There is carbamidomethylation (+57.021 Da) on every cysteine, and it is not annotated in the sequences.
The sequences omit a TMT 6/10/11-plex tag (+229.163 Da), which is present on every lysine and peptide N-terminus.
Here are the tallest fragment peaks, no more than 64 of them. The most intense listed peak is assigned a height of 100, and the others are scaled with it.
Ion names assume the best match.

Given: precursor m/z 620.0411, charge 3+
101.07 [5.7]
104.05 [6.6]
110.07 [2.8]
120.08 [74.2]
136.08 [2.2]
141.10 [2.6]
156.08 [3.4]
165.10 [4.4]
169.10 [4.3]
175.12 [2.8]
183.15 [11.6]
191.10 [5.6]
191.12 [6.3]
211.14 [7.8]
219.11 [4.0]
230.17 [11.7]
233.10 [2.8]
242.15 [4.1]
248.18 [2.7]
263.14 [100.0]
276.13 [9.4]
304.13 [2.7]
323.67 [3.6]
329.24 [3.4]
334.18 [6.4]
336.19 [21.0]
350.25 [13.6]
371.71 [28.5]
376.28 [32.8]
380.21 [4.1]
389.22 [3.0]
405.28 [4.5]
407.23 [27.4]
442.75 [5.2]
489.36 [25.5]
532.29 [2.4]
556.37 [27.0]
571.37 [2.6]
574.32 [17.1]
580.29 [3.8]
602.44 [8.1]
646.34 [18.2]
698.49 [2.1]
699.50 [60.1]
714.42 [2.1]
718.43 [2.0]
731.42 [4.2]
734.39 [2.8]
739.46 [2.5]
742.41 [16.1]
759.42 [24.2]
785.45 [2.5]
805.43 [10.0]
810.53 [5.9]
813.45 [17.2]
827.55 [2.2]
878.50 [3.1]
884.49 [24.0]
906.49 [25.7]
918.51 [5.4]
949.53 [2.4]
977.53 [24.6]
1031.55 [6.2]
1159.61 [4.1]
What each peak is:
  376.28 y1
  489.36 y2
  602.44 y3
  699.50 y4
  350.25 y4++
  827.55 y5
  329.24 b1
  574.32 b4
  742.41 b6
  813.45 b7
  884.49 b8
  1031.55 b9
  1159.61 b10
  810.53 y5-NH3
  714.42 a6
  785.45 a7
  141.10 PA-CO internal
  169.10 PA internal
  183.15 PL-CO internal
  191.12 AF-CO internal
  211.14 PL internal
  219.11 AF internal
  276.13 FQ internal
  101.07 immonium Q
  104.05 immonium M
  120.08 immonium F
  230.17 cleaved tag
Top hit: VMGGPAAAFQPLLK (0.99)
Mods: only the fixed ones
Monoisotopic mass: 1857.0952 Da
Matched intensity: 49%
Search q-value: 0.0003
Species: Oceanidesulfovibrio marinus
Observed mass: 1857.101 Da

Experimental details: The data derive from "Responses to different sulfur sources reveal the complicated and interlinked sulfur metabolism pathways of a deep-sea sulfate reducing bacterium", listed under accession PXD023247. The specimen is from Oceanidesulfovibrio marinus. Sample conditions: run type: fraction series; strain: CS1; material: cells. enzyme=trypsin. The instrument was Q Exactive Plus, and the fragmentation method was HCD.